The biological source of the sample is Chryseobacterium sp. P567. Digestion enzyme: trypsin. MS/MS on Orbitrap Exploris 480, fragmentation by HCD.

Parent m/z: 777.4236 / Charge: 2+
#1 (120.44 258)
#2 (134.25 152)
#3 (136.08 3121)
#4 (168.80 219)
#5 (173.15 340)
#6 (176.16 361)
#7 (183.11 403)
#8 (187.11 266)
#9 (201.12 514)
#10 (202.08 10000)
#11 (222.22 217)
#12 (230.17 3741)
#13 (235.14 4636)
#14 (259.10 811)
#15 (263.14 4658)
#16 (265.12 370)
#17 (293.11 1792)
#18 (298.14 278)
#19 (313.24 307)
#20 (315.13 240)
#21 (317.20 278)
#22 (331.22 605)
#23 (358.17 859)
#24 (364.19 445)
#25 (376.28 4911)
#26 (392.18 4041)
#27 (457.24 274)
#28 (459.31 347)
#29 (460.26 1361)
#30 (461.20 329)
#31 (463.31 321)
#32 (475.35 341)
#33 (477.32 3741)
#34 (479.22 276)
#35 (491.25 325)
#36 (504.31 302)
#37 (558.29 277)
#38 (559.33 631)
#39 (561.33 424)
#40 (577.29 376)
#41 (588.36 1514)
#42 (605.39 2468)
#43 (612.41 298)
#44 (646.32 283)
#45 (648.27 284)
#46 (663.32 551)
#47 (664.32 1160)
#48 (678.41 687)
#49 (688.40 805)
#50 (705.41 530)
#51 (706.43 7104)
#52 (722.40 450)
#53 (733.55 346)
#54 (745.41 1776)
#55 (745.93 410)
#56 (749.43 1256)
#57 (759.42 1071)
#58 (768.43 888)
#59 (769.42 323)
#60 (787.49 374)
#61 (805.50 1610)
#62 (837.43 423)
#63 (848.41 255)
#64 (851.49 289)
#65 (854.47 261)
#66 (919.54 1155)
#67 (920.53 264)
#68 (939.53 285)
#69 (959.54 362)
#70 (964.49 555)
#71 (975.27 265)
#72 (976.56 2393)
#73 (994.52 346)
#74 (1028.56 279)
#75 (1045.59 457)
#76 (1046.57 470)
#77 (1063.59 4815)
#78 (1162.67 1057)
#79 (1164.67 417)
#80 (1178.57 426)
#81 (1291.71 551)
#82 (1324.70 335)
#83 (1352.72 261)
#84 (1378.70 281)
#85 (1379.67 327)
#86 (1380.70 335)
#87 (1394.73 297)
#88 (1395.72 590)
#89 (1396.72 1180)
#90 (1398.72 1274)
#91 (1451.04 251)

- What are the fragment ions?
  m/z 376.28: y(1)+
m/z 477.32: y(2)+
m/z 605.39: y(3)+
m/z 706.43: y(4)+
m/z 805.50: y(5)+
m/z 919.54: y(6)+
m/z 976.56: y(7)+
m/z 1063.59: y(8)+
m/z 1162.67: y(9)+
m/z 1291.71: y(10)+
m/z 263.14: b(2)+
m/z 392.18: b(3)+
m/z 491.25: b(4)+
m/z 848.41: b(8)+
m/z 1178.57: b(11)+
m/z 459.31: y(2)-H2O+
m/z 588.36: y(3)-NH3+
m/z 787.49: y(5)-H2O+
m/z 959.54: y(7)-NH3+
m/z 1045.59: y(8)-H2O+
m/z 1046.57: y(8)-NH3+
m/z 235.14: a(2)+
m/z 364.19: a(3)+
m/z 183.11: int(VT-H2O)
m/z 187.11: int(VS)
m/z 201.12: int(VT)
m/z 259.10: int(SGN)
m/z 265.12: int(YE-CO)
m/z 293.11: int(YE)
m/z 358.17: int(VSGN)
m/z 479.22: int(YEVS)
m/z 136.08: imm(Y)
m/z 230.17: intact tag

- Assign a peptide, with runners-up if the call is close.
  1. VYEVSGNVTQTK[TMT6plex] (prob. 0.99)

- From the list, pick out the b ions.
  b2, b3, b4, b8 and b11.

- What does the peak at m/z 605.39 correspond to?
  The peak at m/z 605.39 is y(3)+: the last 3 residues (QTK), charge 1+.